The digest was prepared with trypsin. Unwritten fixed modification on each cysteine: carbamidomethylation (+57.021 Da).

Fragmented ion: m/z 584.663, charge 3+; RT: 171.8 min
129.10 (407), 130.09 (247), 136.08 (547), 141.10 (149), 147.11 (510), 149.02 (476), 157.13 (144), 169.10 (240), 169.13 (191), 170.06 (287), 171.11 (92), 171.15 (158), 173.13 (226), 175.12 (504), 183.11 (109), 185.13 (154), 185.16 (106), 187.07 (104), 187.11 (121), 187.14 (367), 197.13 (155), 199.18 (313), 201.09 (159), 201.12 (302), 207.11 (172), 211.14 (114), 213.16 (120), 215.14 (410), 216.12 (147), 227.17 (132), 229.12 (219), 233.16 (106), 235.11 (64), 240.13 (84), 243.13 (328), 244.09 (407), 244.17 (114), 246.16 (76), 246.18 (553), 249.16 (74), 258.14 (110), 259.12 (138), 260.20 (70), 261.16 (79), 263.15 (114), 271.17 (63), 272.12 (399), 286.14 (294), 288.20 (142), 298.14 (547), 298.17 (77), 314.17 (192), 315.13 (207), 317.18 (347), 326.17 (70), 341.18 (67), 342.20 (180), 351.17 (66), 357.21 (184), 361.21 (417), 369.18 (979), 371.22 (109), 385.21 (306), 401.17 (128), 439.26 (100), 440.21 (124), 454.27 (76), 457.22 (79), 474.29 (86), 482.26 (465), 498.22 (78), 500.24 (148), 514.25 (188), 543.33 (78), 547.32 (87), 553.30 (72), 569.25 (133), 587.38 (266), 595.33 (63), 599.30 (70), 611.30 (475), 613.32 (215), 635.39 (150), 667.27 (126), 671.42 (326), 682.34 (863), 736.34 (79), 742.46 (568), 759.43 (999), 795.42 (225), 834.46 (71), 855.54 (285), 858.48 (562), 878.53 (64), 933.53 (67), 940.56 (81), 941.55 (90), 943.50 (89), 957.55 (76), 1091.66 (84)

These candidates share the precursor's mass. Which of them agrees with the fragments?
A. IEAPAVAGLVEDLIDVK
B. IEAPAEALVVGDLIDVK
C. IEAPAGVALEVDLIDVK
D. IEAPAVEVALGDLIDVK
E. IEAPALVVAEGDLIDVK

B, peptide IEAPAEALVVGDLIDVK.

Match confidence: 0.99
Marked peaks: y7 = 759.43, internal EAPA = 369.18, b7 = 682.34, y8 = 858.48, y2 = 246.18, internal EAP = 298.14, y1 = 147.11, b6 = 611.30, b5 = 482.26, y3 = 361.21, a2 = 215.14, y1-H2O = 129.10, internal AEA = 272.12, b2 = 243.13, internal AEAL = 385.21, internal GDL = 286.14, y5 = 587.38, y1-NH3 = 130.09, b8 = 795.42, b3 = 314.17, internal DLI = 342.20, y4 = 474.29, internal APA = 240.13, y9 = 957.55, a5 = 454.27